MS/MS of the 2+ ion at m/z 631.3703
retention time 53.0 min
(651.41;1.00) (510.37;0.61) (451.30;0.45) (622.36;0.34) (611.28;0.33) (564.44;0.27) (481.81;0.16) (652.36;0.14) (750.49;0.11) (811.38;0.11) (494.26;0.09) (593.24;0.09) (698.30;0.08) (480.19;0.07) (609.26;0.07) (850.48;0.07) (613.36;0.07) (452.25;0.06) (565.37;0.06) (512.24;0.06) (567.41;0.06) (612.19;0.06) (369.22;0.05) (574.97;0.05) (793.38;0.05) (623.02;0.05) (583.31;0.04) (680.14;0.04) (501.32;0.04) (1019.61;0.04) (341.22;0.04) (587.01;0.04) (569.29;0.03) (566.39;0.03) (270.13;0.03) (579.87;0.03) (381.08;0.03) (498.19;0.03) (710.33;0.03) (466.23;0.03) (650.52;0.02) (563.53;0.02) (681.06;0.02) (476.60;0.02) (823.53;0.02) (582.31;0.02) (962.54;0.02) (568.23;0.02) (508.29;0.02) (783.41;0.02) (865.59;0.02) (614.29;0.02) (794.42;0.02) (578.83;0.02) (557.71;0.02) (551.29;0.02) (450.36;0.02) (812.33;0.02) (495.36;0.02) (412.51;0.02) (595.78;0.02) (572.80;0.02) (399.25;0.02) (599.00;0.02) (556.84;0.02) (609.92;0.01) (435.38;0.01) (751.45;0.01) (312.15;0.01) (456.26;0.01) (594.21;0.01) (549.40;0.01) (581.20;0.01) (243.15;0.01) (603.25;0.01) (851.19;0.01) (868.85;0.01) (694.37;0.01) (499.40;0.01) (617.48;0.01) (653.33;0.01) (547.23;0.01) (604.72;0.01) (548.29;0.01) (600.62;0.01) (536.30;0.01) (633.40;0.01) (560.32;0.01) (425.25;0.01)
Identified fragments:
m/z 451.30: y1+
m/z 564.44: y2+
m/z 651.41: y3+
m/z 750.49: y4+
m/z 481.81: y6++
m/z 1019.61: y7+
m/z 510.37: y7++
m/z 574.97: y8++
m/z 512.24: b5+
m/z 611.28: b6+
m/z 698.30: b7+
m/z 811.38: b8+
m/z 494.26: b5-H2O+
m/z 593.24: b6-H2O+
m/z 793.38: b8-H2O+
m/z 369.22: a4+
m/z 583.31: a6+
m/z 622.36: prec-H2O++
m/z 452.25: y1+ isotope
m/z 495.36: b5-H2O+ isotope
m/z 565.37: y2+ isotope
m/z 594.21: b6-H2O+ isotope
m/z 612.19: b6+ isotope
m/z 652.36: y3+ isotope
m/z 751.45: y4+ isotope
m/z 794.42: b8-H2O+ isotope
m/z 812.33: b8+ isotope
Matches:
1. LEGPDVSLK[TMTpro] (confidence 99%)
Mods: a TMTpro tag on K9
Chemical formula: C50[13C]7H97N11[15N]2O18
Monoisotopic mass: 1260.7250 Da
Precursor mass error: +0.8 ppm
Bonds covered: 7 of 8
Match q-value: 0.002
Protein: Neuroblast differentiation-associated protein AHNAK (AHNAK, Q09666)
Protein positions: 5273-5281
Species: Homo sapiens
Precursor neutral mass: 1260.726 Da
Residues whose order the peaks leave open: P4-D5

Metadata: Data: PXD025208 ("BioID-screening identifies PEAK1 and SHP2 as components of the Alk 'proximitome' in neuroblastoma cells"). The analysed material came from Homo sapiens. The proteins had been digested by trypsin. Precursors were fragmented using CID; instrument: Orbitrap Fusion Lumos. The fragment scans are low resolution (about ±0.5 m/z).